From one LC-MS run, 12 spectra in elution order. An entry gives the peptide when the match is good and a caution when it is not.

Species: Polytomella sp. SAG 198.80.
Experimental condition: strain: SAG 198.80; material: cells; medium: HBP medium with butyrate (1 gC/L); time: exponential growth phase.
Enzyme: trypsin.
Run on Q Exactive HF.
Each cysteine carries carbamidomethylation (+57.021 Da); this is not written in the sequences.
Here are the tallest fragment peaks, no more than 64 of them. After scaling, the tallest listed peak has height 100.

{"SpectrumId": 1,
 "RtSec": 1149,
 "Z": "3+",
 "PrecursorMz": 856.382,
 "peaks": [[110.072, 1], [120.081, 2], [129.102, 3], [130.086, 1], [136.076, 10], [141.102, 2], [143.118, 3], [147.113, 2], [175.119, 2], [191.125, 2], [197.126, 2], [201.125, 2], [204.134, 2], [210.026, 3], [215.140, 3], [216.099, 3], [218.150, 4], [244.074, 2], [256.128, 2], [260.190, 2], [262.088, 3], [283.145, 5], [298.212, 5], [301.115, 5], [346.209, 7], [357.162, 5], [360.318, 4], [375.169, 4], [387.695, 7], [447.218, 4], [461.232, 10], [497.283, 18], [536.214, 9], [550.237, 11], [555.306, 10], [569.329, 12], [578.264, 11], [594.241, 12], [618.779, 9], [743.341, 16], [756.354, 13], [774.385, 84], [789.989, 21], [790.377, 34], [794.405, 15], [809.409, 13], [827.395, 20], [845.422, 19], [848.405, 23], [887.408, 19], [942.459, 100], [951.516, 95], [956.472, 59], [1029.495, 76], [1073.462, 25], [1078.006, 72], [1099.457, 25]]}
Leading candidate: AVGDGDTGPNTGGM(ox)GAYSPAPVMNDAK selected as M+1
Match confidence: 90%
Runners-up: n/a
Formula: C105H164N30O41S2
Fragment annotation: 129.102 = y1-H2O | 130.086 = y1-NH3 | 136.076 = imm. Y | 143.118 = a2 | 147.113 = y1 | 201.125 = y2-NH3 | 216.099 = int TGG | 218.150 = y2 | 256.128 = int TGP | 262.088 = int GGM(ox) | 301.115 = int NDA | 387.695 = y7++ | 447.218 = y4 | 578.264 = y5 | 774.385 = y7 | 827.395 = y8-H2O | 845.422 = y8 | 942.459 = y9 | 1029.495 = y10 | 1099.457 = b13

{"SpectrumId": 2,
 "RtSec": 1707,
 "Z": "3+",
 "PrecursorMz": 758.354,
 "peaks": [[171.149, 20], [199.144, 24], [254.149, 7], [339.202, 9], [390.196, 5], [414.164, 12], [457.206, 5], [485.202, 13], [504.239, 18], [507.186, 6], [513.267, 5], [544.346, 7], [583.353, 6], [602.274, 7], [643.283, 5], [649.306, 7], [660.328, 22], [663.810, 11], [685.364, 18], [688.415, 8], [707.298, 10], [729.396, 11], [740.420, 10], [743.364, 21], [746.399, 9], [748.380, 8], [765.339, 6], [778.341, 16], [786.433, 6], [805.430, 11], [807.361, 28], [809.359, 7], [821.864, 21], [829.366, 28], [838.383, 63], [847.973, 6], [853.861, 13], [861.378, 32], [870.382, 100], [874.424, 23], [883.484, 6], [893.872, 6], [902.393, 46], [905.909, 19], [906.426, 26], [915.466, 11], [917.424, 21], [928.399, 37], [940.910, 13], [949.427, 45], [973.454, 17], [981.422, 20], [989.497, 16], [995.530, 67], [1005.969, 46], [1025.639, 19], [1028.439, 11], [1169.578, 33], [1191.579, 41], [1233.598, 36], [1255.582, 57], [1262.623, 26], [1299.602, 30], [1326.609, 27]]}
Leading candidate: VVISAPSNDAPMFVM(ox)GVNNEK, carrying a potassium ion in place of a proton (+37.956 Da) at an undetermined site
Match confidence: 40%
Runners-up: n/a
Fragment annotation: 171.149 = a2 | 199.144 = b2 | 390.196 = y3 | 504.239 = y4 | 660.328 = y6 | 743.364 = y7-CH4SO | 807.361 = y7 | 893.872 = y16-NH3++ | 906.426 = y8 | 981.422 = y18++ | 989.497 = y9-CH4SO

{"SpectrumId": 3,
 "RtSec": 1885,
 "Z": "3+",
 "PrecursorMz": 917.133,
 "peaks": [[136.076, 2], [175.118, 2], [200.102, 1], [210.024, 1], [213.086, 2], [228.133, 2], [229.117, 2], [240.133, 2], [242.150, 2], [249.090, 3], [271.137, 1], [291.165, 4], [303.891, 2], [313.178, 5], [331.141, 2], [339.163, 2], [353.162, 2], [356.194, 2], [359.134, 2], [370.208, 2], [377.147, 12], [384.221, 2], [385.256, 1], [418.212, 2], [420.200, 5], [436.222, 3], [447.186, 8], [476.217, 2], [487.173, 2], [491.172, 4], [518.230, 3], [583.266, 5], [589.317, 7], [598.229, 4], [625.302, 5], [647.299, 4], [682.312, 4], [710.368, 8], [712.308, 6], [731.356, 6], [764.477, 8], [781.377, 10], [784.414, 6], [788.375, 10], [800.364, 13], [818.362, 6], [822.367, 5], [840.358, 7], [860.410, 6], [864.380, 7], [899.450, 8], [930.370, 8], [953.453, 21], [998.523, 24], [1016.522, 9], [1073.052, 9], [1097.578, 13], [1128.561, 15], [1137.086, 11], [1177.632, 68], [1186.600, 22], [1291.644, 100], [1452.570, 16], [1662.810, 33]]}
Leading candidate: M(ox)TQVQLAQAVNEKPQIIQEYESGK selected as M+1
Match confidence: 99%
Runners-up: n/a
Formula: C118H194N32O41S
Fragment annotation: 136.076 = imm. Y | 200.102 = int AQ | 228.133 = int QV | 242.150 = int QL | 249.090 = b2 | 271.137 = int AQA | 291.165 = y3 | 359.134 = b3-H2O | 370.208 = int AQAV | 377.147 = b3 | 384.221 = int LAQA | 420.200 = y4 | 476.217 = b4 | 583.266 = y5 | 710.368 = y12++ | 712.308 = y6 | 822.367 = y7-H2O | 840.358 = y7 | 953.453 = y8 | 1016.522 = y18++ | 1073.052 = y19++ | 1128.561 = y20-NH3++ | 1137.086 = y20++ | 1177.632 = y21-H2O++ | 1186.600 = y21++ | 1291.644 = y11 | 1662.810 = y14

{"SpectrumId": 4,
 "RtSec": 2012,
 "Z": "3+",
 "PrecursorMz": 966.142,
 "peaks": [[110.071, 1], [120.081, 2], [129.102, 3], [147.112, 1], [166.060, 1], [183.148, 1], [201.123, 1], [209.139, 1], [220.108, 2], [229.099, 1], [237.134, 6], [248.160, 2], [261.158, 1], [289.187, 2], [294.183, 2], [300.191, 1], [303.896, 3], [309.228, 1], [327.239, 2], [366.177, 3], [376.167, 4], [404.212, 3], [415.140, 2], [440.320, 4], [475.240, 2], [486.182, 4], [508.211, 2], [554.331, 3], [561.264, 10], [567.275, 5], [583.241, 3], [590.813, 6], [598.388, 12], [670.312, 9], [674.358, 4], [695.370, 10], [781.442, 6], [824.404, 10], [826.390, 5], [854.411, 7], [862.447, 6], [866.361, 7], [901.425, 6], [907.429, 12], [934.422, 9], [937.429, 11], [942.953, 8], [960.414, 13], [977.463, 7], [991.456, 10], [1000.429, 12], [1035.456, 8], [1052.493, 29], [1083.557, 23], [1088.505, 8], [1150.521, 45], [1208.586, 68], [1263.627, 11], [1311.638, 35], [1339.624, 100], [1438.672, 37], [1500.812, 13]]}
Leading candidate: KVVISAPSN(deam)DAPMFVMGVNNEKYDAAK
Match confidence: 90%
Runners-up: n/a
Formula: C127H202N32O41S2
Fragment annotation: 120.081 = imm. F | 129.102 = y1-H2O | 147.112 = y1 | 201.123 = y2-NH3 | 229.099 = int PM | 289.187 = y3 | 300.191 = int VIS | 309.228 = b3-H2O | 327.239 = b3 | 376.167 = int PMF | 404.212 = y4 | 440.320 = b4 | 486.182 = int PSN(deam)DA | 567.275 = y5 | 590.813 = b12++ | 598.388 = b6 | 670.312 = y12++ | 695.370 = y6 | 824.404 = y7 | 907.429 = y16++ | 934.422 = y17-NH3++ | 942.953 = y17++ | 991.456 = y18-H2O++ | 1035.456 = y9-NH3 | 1052.493 = y9 | 1083.557 = b11 | 1208.586 = y11 | 1311.638 = b13 | 1339.624 = y12 | 1438.672 = y13

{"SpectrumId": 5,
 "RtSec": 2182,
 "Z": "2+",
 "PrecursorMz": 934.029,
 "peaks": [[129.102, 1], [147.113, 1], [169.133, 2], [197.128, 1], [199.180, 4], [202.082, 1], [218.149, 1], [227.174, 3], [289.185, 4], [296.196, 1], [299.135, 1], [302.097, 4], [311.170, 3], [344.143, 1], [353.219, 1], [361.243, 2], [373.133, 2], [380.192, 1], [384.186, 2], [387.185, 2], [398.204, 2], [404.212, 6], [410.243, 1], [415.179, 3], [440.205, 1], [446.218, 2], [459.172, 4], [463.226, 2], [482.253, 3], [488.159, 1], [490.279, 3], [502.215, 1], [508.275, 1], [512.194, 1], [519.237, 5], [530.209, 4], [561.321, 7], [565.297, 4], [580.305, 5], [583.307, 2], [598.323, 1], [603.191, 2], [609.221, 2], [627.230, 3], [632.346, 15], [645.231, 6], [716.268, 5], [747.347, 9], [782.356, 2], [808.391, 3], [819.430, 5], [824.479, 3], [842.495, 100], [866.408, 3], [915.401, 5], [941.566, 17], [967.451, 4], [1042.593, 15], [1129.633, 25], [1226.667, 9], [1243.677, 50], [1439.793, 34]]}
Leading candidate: IISNPVNSTVPIAAETLK
Match confidence: 99%
Runners-up: n/a
Formula: C83H143N21O27 | Peptide ends: one end was not made by the enzyme
Fragment annotation: 129.102 = y1-H2O | 147.113 = y1 | 169.133 = int PV-CO | 197.128 = int PV | 199.180 = a2 | 202.082 = int SN | 227.174 = b2 | 296.196 = b3-H2O | 299.135 = int SNP | 311.170 = int NPV | 353.219 = int PIAA | 361.243 = y3 | 398.204 = int SNPV | 410.243 = b4-H2O | 490.279 = y4 | 508.275 = b5-NH3 | 561.321 = y5 | 583.307 = int PIAAET | 632.346 = y6 | 824.479 = y8-H2O | 842.495 = y8 | 941.566 = y9 | 1042.593 = y10 | 1129.633 = y11 | 1226.667 = y12-NH3 | 1243.677 = y12 | 1439.793 = y14

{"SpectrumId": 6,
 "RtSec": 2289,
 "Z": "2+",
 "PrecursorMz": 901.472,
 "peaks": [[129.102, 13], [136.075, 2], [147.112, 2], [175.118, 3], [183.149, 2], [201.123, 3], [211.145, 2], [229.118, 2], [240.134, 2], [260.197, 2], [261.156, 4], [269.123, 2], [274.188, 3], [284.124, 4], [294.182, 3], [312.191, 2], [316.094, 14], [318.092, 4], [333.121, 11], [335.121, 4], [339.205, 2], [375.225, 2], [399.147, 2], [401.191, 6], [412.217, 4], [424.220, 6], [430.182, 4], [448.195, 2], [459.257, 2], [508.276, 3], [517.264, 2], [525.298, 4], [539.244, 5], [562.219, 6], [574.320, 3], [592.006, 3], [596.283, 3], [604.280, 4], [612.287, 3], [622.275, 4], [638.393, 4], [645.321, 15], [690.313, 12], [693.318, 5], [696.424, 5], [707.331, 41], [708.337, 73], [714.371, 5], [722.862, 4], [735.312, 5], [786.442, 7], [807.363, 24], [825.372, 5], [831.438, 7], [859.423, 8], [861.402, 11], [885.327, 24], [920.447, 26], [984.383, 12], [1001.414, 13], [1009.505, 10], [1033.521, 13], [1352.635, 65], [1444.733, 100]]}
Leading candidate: DLKPSNLLLNASCDLK selected as M+1
Match confidence: 90%
Runners-up: n/a
Formula: C77H133N21O26S
Fragment annotation: 129.102 = y1-H2O | 147.112 = y1 | 201.123 = a2 | 229.118 = b2 | 260.197 = y2 | 339.205 = b3-H2O | 375.225 = y3 | 412.217 = int PSNL | 508.276 = y9-H2O++ | 517.264 = y9++ | 525.298 = int PSNLL | 604.280 = y5-H2O | 622.275 = y5 | 693.318 = y6 | 714.371 = y13-NH3++ | 807.363 = y7 | 920.447 = y8 | 1033.521 = y9 | 1444.733 = y13

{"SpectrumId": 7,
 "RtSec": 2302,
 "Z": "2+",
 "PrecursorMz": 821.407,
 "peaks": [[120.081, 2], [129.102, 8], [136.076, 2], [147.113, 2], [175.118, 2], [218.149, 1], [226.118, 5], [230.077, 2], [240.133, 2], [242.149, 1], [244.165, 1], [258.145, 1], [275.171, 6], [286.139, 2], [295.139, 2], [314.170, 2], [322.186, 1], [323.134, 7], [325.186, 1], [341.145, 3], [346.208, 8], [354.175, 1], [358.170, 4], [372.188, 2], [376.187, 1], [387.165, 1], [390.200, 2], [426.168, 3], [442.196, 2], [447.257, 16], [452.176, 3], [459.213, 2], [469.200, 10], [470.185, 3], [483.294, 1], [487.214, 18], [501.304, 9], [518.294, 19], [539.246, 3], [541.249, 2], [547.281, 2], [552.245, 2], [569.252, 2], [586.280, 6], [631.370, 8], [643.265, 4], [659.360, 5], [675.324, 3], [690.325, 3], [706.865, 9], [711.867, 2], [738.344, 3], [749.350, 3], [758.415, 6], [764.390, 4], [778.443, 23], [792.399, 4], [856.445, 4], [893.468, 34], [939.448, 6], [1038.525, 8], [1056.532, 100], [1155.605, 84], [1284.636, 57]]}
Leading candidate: NN(deam)KEVYDFLATAGAK
Match confidence: 85%
Runners-up: N(deam)NKEVYDFLATAGAK [10%]
Formula: C73H112N18O25
Fragment annotation, taking the likeliest candidate: 120.081 = imm. F | 129.102 = y1-H2O | 136.076 = imm. Y | 147.113 = y1 | 218.149 = y2 | 230.077 = b2 | 258.145 = y3-NH3 | 275.171 = y3 | 341.145 = b3-NH3 | 346.208 = y4 | 358.170 = b3 | 376.187 = int DFL | 426.168 = int YDF | 447.257 = y5 | 469.200 = b4-H2O | 470.185 = b4-NH3 | 487.214 = b4 | 518.294 = y6 | 539.246 = int YDFL | 569.252 = b5-NH3 | 586.280 = b5 | 631.370 = y7 | 675.324 = b12-H2O++ | 706.865 = y13++ | 749.350 = b6 | 764.390 = y14++ | 778.443 = y8 | 893.468 = y9 | 1038.525 = y10-H2O | 1056.532 = y10 | 1155.605 = y11 | 1284.636 = y12

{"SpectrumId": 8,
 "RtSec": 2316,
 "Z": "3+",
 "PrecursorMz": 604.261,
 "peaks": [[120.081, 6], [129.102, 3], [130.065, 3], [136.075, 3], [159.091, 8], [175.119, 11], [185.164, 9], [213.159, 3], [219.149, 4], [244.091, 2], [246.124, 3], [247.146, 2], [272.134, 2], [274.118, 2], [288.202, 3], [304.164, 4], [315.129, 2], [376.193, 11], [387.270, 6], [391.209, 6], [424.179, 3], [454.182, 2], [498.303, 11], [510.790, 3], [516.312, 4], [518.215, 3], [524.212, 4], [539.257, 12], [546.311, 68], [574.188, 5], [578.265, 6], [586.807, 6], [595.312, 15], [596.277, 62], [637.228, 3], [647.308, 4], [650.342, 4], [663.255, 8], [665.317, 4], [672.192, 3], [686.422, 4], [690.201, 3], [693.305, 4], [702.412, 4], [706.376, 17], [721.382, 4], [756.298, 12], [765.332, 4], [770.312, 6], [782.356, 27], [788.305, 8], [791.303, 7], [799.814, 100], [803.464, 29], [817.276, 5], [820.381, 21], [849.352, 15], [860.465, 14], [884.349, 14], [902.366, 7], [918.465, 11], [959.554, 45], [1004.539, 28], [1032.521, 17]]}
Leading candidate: LVSWYDNEWGYSNR with a sodium ion in place of a proton (+21.982 Da); the site is not settled
Match confidence: 90%
Runners-up: n/a
Fragment annotation: 136.075 = imm. Y | 159.091 = imm. W | 175.119 = y1 | 185.164 = a2 | 213.159 = b2 | 246.124 = int SW-CO | 272.134 = y2-NH3 | 274.118 = int SW | 376.193 = y3 | 524.212 = y8++ | 539.257 = y4 | 578.265 = y5-H2O | 596.277 = y5 | 663.255 = y10++ | 756.298 = y11++ | 765.332 = y6-NH3 | 782.356 = y6 | 791.303 = y12-NH3++ | 799.814 = y12++ | 849.352 = y13++

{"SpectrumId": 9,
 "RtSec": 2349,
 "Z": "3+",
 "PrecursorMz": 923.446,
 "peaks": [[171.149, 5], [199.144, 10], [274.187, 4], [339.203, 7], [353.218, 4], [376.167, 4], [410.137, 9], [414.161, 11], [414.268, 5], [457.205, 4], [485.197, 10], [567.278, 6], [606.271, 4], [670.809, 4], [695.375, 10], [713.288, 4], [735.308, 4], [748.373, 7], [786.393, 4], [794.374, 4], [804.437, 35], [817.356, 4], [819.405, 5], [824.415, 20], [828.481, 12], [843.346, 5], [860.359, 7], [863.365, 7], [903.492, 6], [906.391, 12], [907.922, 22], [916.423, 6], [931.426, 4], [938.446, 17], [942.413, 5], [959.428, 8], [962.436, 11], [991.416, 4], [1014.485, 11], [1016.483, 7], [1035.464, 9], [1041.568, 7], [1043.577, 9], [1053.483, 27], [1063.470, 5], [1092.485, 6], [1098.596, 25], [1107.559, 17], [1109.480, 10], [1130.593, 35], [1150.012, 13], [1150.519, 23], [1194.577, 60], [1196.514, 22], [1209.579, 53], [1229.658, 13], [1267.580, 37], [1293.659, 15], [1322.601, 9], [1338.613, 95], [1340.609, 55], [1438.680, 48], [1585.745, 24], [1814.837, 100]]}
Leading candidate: VVISAPSNDAPMFVMGVN(deam)NEKYDAAK
Match confidence: 80%
Runners-up: VVISAPSNDAPMFVMGVNN(deam)EKYDAAK [5%]
Fragment annotation, taking the likeliest candidate: 171.149 = a2 | 199.144 = b2 | 376.167 = int PMF | 414.161 = int PSND | 485.197 = int PSNDA | 567.278 = y5 | 670.809 = y12++ | 695.375 = y6 | 824.415 = y7 | 907.922 = y16++ | 938.446 = y8 | 1035.464 = y9-H2O | 1053.483 = y9 | 1092.485 = y20-H2O++ | 1150.012 = y21++ | 1150.519 = y21++ M+1 | 1209.579 = y11 | 1267.580 = b24-NH3++ | 1322.601 = y12-H2O | 1340.609 = y12 | 1814.837 = y16

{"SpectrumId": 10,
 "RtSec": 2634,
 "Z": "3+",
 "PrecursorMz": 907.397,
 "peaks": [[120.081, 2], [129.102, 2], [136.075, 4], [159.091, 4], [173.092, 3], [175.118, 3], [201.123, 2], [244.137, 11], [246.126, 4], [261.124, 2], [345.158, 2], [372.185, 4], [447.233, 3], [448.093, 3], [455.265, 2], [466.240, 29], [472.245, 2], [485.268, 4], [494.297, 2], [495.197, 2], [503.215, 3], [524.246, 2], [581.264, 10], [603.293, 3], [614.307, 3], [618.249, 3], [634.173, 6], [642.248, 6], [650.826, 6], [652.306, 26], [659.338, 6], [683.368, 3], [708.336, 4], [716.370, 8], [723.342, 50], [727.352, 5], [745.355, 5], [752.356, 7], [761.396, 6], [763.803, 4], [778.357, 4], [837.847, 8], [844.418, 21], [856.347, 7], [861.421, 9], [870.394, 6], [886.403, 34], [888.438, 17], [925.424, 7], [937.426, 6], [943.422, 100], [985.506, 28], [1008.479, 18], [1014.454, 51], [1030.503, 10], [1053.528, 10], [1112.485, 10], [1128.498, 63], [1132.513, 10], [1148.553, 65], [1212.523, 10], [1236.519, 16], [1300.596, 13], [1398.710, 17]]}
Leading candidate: KELEMVWCCNELNAGYAADGYAR
Match confidence: 90%
Runners-up: n/a
Formula: C116H174N32O38S3 | Peptide ends: one end was not made by the enzyme
Fragment annotation: 136.075 = imm. Y | 159.091 = imm. W | 175.118 = y1 | 466.240 = y4 | 503.215 = int ELEM | 581.264 = y5 | 652.306 = y6 | 723.342 = y7 | 886.403 = y8 | 925.424 = y9-H2O | 943.422 = y9 | 1014.454 = y10 | 1128.498 = y11 | 1236.519 = b9

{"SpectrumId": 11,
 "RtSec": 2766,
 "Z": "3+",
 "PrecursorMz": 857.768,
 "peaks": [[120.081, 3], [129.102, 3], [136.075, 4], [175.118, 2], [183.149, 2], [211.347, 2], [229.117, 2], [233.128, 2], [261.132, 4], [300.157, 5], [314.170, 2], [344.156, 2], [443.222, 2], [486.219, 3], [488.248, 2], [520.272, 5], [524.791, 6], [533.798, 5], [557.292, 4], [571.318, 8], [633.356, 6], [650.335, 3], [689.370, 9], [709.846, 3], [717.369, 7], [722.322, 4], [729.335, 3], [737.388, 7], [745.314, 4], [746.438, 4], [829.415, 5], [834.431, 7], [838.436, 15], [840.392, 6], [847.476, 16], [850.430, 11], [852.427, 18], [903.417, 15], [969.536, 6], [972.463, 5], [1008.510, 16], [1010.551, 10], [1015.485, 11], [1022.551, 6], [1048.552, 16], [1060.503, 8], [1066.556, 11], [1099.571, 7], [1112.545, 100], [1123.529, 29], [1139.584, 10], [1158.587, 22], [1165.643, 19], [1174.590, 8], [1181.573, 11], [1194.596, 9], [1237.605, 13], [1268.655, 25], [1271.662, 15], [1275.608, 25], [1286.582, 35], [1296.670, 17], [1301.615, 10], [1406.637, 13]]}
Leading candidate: PIAIRPTSETVMYPYYSQWIR
Match confidence: 90%
Runners-up: n/a
Formula: C120H179N29O32S
Fragment annotation: 136.075 = imm. Y | 175.118 = y1 | 183.149 = a2 | 524.791 = b10-H2O++ | 533.798 = b10++ | 689.370 = y5 | 834.431 = y6-H2O | 852.427 = y6 | 903.417 = y14-NH3++ | 1015.485 = y7 | 1048.552 = b10-H2O | 1112.545 = y8 | 1165.643 = b11 | 1237.605 = y20++ | 1275.608 = y9 | 1296.670 = b12 | 1406.637 = y10

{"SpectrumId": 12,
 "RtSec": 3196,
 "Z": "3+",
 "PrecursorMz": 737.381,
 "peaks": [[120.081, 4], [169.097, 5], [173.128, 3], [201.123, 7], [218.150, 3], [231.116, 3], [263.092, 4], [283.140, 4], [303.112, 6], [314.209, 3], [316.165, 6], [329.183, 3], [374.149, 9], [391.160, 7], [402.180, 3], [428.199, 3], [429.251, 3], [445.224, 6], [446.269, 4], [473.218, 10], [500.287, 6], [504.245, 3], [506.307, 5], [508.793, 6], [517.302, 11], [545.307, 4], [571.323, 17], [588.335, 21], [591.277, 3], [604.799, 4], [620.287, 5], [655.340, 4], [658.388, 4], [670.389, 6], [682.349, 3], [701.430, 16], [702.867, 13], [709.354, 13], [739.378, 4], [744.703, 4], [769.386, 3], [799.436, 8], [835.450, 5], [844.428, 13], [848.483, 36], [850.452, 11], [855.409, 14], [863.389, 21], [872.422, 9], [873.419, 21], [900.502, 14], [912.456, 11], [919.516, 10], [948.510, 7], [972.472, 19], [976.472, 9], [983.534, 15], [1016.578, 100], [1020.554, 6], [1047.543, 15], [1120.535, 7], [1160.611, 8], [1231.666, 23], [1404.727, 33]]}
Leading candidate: AACAVFDQISQPAFLAAVEAK selected as M+3
Match confidence: 99%
Runners-up: n/a
Formula: C99H155N25O30S
Fragment annotation: 120.081 = imm. F | 169.097 = int PA | 201.123 = y2-NH3 | 218.150 = y2 | 303.112 = b3 | 316.165 = int PAF | 329.183 = y3-H2O | 374.149 = b4 | 391.160 = int FDQ | 402.180 = int ACAV | 429.251 = int PAFL | 445.224 = a5 | 473.218 = b5 | 500.287 = int PAFLA | 504.245 = int FDQI | 508.793 = y10++ | 517.302 = y5 | 571.323 = int PAFLAA | 588.335 = y6 | 620.287 = b6 | 848.483 = y8 | 919.516 = y9 | 1016.578 = y10 | 1231.666 = y12